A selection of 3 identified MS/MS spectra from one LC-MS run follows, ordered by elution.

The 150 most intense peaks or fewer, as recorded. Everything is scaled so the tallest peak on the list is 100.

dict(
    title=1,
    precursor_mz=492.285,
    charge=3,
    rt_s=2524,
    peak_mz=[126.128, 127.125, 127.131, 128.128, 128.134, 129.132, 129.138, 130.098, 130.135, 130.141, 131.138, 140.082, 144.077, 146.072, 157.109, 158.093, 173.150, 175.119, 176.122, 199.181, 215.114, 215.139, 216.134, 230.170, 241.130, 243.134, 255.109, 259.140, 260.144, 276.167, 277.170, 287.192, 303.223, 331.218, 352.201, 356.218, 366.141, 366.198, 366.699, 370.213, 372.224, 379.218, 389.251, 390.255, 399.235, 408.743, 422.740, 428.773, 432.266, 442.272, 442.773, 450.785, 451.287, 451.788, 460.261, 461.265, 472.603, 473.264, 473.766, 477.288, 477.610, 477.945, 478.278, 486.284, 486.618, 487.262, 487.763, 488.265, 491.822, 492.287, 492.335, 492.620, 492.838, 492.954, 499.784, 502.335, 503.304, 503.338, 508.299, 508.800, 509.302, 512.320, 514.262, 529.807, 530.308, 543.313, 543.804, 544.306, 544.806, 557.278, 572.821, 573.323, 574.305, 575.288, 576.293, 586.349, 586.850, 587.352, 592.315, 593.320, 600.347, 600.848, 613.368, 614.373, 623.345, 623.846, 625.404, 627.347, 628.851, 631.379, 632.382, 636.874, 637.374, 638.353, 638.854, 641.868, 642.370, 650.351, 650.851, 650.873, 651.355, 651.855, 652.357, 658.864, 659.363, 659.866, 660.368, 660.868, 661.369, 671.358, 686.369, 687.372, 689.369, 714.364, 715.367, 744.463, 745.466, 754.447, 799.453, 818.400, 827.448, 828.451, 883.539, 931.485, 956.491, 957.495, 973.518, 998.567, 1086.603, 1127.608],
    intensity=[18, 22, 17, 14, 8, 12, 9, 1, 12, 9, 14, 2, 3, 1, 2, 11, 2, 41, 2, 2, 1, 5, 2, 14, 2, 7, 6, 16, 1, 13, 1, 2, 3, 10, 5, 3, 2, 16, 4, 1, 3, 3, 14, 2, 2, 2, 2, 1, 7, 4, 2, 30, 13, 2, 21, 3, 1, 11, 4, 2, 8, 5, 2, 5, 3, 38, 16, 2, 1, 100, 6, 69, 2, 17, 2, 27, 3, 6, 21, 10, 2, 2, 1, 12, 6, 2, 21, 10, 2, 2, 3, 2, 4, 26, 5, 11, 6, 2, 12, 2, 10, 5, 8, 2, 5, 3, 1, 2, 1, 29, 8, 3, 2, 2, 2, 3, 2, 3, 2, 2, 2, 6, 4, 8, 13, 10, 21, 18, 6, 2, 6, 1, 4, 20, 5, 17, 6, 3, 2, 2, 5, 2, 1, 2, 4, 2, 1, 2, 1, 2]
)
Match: [TMT6plex]-TEDRIELITR
P(correct): 0.99
Alternative assignments: nothing close
Share of listed intensity explained: 77%
Bond coverage: 9 of 9
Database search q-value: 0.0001
Species: Drosophila melanogaster
Neutral mass: 1473.833 Da
Peak assignments: 175.119 (y1 +R) | 276.167 (y2 +T) | 389.251 (y3 +I) | 502.335 (y4 +L) | 631.379 (y5 +E) | 744.463 (y6 +I) | 450.785 (y7 2+ +R) | 508.299 (y8 2+ +D) | 572.821 (y9 2+ +E) | 331.218 (b1 +[TMT6plex]-T) | 460.261 (b2 +E) | 575.288 (b3 +D) | 366.198 (b4 2+ +R) | 422.740 (b5 2+ +I) | 973.518 (b6 +E) | 487.262 (b6 2+) | 1086.603 (b7 +L) | 543.804 (b7 2+) | 600.347 (b8 2+ +I) | 650.873 (b9 2+ +T) | 157.109 (y1-H2O) | 158.093 (y1-NH3) | 259.140 (y2-NH3) | 372.224 (y3-NH3) | 613.368 (y5-H2O) | 883.539 (y7-NH3) | 442.272 (y7-NH3 2+) | 998.567 (y8-NH3) | 499.784 (y8-NH3 2+) | 1127.608 (y9-NH3) | 557.278 (b3-H2O) | 714.364 (b4-NH3) | 827.448 (b5-NH3) | 956.491 (b6-NH3) | 641.868 (b9-H2O 2+) | 303.223 (a1) | 432.266 (a2) | 486.284 (parent-H2O 3+) | 492.287 (parent 3+) | 215.139 (internal IT) | 243.134 (internal IE) | 356.218 (internal IEL) | 399.235 (internal RIE) | 512.320 (internal RIEL) | 514.262 (internal EDRI) | 230.170 (whole tag) | 126.128 (reporter) | 127.125 (reporter) | 127.131 (reporter) | 128.128 (reporter) | 128.134 (reporter) | 129.132 (reporter) | 129.138 (reporter) | 130.135 (reporter) | 130.141 (reporter) | 131.138 (reporter) | 176.122 (y1 M+1) | 260.144 (y2-NH3 M+1) | 277.170 (y2 M+1) | 366.699 (b4 2+ M+1) | 390.255 (y3 M+1) | 442.773 (y7-NH3 2+ M+1) | 451.287 (y7 2+ M+1) | 451.788 (y7 2+ M+2) | 461.265 (b2 M+1) | 486.618 (parent-H2O 3+ M+1) | 487.763 (b6 2+ M+1) | 488.265 (b6 2+ M+2) | 492.620 (parent 3+ M+1) | 492.954 (parent 3+ M+2) | 503.338 (y4 M+1) | 508.800 (y8 2+ M+1) | 509.302 (y8 2+ M+2) | 544.306 (b7 2+ M+1) | 544.806 (b7 2+ M+2) | 573.323 (y9 2+ M+1) | 576.293 (b3 M+1) | 600.848 (b8 2+ M+1) | 614.373 (y5-H2O M+1) | 632.382 (y5 M+1) | 642.370 (b9-H2O 2+ M+1) | 715.367 (b4-NH3 M+1) | 745.466 (y6 M+1) | 828.451 (b5-NH3 M+1) | 957.495 (b6-NH3 M+1)

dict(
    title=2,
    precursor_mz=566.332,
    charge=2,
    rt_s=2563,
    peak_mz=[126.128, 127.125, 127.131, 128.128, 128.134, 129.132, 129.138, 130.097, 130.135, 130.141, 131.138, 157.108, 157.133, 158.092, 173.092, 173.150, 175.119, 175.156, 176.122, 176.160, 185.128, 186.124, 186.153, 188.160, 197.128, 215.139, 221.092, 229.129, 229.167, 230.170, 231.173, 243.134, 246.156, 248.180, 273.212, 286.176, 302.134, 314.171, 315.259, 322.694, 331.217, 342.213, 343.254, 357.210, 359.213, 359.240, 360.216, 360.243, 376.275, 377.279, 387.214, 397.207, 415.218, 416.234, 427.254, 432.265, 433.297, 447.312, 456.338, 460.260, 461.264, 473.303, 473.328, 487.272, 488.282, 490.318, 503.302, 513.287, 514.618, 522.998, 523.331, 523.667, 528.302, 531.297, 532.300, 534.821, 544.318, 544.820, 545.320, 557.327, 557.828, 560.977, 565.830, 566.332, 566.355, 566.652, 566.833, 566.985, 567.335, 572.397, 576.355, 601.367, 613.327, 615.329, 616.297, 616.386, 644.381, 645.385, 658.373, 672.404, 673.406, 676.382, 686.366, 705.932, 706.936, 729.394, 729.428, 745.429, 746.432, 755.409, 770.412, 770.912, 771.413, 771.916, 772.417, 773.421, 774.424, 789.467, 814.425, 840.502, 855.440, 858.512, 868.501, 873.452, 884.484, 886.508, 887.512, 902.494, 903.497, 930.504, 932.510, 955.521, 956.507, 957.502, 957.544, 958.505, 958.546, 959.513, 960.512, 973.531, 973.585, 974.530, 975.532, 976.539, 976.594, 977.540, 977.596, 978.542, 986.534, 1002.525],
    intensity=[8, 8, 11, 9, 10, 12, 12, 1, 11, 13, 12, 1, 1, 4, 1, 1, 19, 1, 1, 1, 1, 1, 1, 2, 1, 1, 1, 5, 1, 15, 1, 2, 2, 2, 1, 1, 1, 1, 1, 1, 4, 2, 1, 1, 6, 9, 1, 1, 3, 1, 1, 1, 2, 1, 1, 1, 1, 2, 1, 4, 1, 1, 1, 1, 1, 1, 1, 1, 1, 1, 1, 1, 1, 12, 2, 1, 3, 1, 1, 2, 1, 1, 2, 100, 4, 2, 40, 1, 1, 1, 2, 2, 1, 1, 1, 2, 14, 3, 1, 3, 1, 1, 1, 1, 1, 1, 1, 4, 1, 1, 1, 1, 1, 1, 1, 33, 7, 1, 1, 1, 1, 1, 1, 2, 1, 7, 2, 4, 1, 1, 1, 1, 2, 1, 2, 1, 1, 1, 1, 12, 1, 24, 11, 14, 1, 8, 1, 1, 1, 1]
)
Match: [TMT6plex]-ETALEIAR
P(correct): 0.99
Alternative assignments: nothing close
Share of listed intensity explained: 75%
Bond coverage: 7 of 7
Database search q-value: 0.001
Neutral mass: 1130.649 Da
Peak assignments: 175.119 (y1 +R) | 246.156 (y2 +A) | 359.240 (y3 +I) | 488.282 (y4 +E) | 601.367 (y5 +L) | 672.404 (y6 +A) | 359.213 (b1 +[TMT6plex]-E) | 460.260 (b2 +T) | 531.297 (b3 +A) | 644.381 (b4 +L) | 773.421 (b5 +E) | 886.508 (b6 +I) | 957.544 (b7 +A) | 157.108 (y1-H2O) | 158.092 (y1-NH3) | 229.129 (y2-NH3) | 342.213 (y3-NH3) | 513.287 (b3-H2O) | 755.409 (b5-H2O) | 868.501 (b6-H2O) | 331.217 (a1) | 432.265 (a2) | 503.302 (a3) | 616.386 (a4) | 745.429 (a5) | 858.512 (a6) | 557.327 (parent-H2O 2+) | 566.332 (parent 2+) | 157.133 (internal AL-CO) | 173.092 (internal TA) | 185.128 (internal AL) | 215.139 (internal LE-CO) | 243.134 (internal LE) | 286.176 (internal TAL) | 314.171 (internal ALE) | 415.218 (internal TALE) | 427.254 (internal ALEI) | 230.170 (whole tag) | 126.128 (reporter) | 127.125 (reporter) | 127.131 (reporter) | 128.128 (reporter) | 128.134 (reporter) | 129.132 (reporter) | 129.138 (reporter) | 130.135 (reporter) | 130.141 (reporter) | 131.138 (reporter) | 176.122 (y1 M+1) | 231.173 (whole tag M+1) | 360.216 (b1 M+1) | 360.243 (y3 M+1) | 461.264 (b2 M+1) | 532.300 (b3 M+1) | 557.828 (parent-H2O 2+ M+1) | 566.833 (parent 2+ M+1) | 567.335 (parent 2+ M+2) | 645.385 (b4 M+1) | 673.406 (y6 M+1) | 746.432 (a5 M+1) | 774.424 (b5 M+1) | 887.512 (b6 M+1) | 958.546 (b7 M+1)

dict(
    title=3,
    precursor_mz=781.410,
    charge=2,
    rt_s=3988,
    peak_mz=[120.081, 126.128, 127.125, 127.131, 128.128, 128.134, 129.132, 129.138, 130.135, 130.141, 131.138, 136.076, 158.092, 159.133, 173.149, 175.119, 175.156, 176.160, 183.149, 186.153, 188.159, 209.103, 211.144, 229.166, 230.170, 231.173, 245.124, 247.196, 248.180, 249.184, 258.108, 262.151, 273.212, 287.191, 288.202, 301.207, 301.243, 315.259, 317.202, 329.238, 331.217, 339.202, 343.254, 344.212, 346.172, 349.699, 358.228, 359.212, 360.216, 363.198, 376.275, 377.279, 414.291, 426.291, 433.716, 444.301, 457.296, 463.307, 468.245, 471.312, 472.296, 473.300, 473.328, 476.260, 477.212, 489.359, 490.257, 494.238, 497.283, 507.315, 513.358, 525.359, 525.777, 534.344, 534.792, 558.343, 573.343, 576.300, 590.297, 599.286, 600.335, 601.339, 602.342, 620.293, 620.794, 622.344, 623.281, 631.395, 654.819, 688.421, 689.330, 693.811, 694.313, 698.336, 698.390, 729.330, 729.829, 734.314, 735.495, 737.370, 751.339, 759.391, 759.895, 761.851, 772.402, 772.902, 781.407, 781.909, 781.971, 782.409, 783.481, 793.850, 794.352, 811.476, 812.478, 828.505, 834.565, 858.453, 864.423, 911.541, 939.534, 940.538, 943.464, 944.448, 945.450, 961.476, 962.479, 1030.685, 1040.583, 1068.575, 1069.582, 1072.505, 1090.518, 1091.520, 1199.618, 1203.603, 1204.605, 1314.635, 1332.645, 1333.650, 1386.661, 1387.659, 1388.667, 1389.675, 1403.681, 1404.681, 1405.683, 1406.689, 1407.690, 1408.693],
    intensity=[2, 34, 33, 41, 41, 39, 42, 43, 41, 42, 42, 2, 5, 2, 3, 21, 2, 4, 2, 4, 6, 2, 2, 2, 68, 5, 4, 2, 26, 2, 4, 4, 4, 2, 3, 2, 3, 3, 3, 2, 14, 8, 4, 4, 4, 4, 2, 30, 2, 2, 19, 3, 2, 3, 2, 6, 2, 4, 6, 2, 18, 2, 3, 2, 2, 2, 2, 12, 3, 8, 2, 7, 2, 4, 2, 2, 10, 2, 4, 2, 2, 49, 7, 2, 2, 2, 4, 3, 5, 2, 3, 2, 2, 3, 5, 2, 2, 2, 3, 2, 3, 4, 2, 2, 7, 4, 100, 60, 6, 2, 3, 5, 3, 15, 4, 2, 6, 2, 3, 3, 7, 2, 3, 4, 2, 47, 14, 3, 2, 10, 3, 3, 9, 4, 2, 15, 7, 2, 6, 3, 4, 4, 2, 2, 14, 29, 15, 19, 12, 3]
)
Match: [TMT6plex]-ELEPLQEMTSR
P(correct): 0.99
Alternative assignments: nothing close
Share of listed intensity explained: 74%
Bond coverage: 10 of 10
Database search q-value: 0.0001
Species: Drosophila melanogaster
Neutral mass: 1560.805 Da
Peak assignments: 175.119 (y1 +R) | 262.151 (y2 +S) | 363.198 (y3 +T) | 494.238 (y4 +M) | 623.281 (y5 +E) | 751.339 (y6 +Q) | 864.423 (y7 +L) | 961.476 (y8 +P) | 1090.518 (y9 +E) | 1203.603 (y10 +L) | 359.212 (b1 +[TMT6plex]-E) | 472.296 (b2 +L) | 601.339 (b3 +E) | 698.390 (b4 +P) | 811.476 (b5 +L) | 939.534 (b6 +Q) | 1068.575 (b7 +E) | 1199.618 (b8 +M) | 158.092 (y1-NH3) | 245.124 (y2-NH3) | 346.172 (y3-NH3) | 477.212 (y4-NH3) | 734.314 (y6-NH3) | 943.464 (y8-H2O) | 944.448 (y8-NH3) | 1072.505 (y9-H2O) | 331.217 (a1) | 444.301 (a2) | 573.343 (a3) | 783.481 (a5) | 911.541 (a6) | 1040.583 (a7) | 772.402 (parent-H2O 2+) | 781.407 (parent 2+) | 183.149 (internal PL-CO) | 211.144 (internal PL) | 258.108 (internal QE) | 339.202 (internal PLQ) | 468.245 (internal EPLQ) | 599.286 (internal PLQEM) | 230.170 (whole tag) | 126.128 (reporter) | 127.125 (reporter) | 127.131 (reporter) | 128.128 (reporter) | 128.134 (reporter) | 129.132 (reporter) | 129.138 (reporter) | 130.135 (reporter) | 130.141 (reporter) | 131.138 (reporter) | 231.173 (whole tag M+1) | 360.216 (b1 M+1) | 473.300 (b2 M+1) | 602.342 (b3 M+1) | 772.902 (parent-H2O 2+ M+1) | 781.909 (parent 2+ M+1) | 782.409 (parent 2+ M+2) | 812.478 (b5 M+1) | 940.538 (b6 M+1) | 945.450 (y8-NH3 M+1) | 962.479 (y8 M+1) | 1069.582 (b7 M+1) | 1091.520 (y9 M+1) | 1204.605 (y10 M+1)

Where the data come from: The sample analysed here came from Drosophila melanogaster. Proteins were digested with trypsin. The spectra come from Orbitrap Fusion, and fragmentation was by HCD.